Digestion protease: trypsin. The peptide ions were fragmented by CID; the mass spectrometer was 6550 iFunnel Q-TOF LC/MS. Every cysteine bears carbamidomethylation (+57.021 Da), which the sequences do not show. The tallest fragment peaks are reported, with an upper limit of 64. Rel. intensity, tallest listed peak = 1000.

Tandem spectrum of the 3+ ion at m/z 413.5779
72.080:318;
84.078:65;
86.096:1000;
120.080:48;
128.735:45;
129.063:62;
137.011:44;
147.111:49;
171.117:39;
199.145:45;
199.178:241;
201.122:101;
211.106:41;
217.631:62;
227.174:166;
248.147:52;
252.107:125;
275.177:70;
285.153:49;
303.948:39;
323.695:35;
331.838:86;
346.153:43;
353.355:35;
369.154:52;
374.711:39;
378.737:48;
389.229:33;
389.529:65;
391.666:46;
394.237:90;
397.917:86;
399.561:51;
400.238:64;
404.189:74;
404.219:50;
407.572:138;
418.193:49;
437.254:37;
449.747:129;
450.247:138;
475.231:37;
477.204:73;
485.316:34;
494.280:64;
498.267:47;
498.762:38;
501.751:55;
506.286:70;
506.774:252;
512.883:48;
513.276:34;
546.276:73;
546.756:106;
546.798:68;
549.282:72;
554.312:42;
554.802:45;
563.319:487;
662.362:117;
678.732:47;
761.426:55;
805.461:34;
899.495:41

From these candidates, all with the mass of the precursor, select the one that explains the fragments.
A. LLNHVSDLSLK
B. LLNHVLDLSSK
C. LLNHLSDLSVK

Choice B, LLNHVLDLSSK.

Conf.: secure
Ions assigned: imm V at 72.080, imm L/I at 86.096, y1 at 147.111, a2 at 199.178, int LS at 201.122, y4++ at 217.631, b2 at 227.174, int NH at 252.107, precursor-H2O+++ at 407.572, y8++ at 449.747, y8++ 13C at 450.247, b9-H2O++ at 494.280, y9-NH3++ at 498.267, y9++ at 506.774, b10++ at 546.798, y5 at 549.282, y10-H2O++ at 554.312, y10-NH3++ at 554.802, y10++ at 563.319, y6 at 662.362, y7 at 761.426, b7 at 805.461